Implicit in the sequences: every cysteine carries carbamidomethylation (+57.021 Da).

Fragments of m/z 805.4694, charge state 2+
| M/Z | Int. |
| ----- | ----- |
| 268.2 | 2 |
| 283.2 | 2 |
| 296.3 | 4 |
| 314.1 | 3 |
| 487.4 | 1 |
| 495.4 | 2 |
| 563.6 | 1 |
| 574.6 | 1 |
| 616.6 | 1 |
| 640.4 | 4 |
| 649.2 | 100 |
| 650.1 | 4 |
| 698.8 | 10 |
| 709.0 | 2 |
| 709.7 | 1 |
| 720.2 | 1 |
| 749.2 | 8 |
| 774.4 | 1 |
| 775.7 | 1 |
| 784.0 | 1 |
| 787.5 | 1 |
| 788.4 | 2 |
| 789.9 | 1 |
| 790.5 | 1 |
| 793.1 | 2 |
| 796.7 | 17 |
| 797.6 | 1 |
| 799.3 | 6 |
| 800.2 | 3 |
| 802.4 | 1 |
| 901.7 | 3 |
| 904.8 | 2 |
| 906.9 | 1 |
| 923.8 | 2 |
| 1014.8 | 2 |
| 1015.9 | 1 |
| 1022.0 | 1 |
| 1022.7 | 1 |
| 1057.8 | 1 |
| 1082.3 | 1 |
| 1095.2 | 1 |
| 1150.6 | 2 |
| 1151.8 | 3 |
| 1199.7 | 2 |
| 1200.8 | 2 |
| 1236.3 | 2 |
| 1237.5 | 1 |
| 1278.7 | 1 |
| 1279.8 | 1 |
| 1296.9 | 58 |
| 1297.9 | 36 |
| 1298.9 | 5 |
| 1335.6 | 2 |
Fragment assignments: 649.2 -> y11++ | 1296.9 -> y11 | 1297.9 -> y11 isotope | 796.7 -> parent-H2O++ | 698.8 -> y12++ | 749.2 -> y13++ | 296.3 -> b3-H2O | 901.7 -> y7 | 314.1 -> b3 | 1199.7 -> y10 | 1014.8 -> y8 | 1200.8 -> y10 isotope | 1015.9 -> y8 isotope
First choice: [+42.0106]-ATVPGQLVWEIVKK
How sure: very strong
Also possible: -
Mods: acetylation on the N-terminus | Formula: C76H124N18O20 | Calculated monoisotopic mass: 1608.9239 Da | Share of listed intensity explained: 77% | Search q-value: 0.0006 | Observed mass: 1608.924 Da | Stretches of unproven order: G5-Q6, V8-K14

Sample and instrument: The sample: organism: Glycine max. The digestion used trypsin. Analysis was carried out on LTQ Orbitrap. The fragment scans are low resolution (about ±0.5 m/z).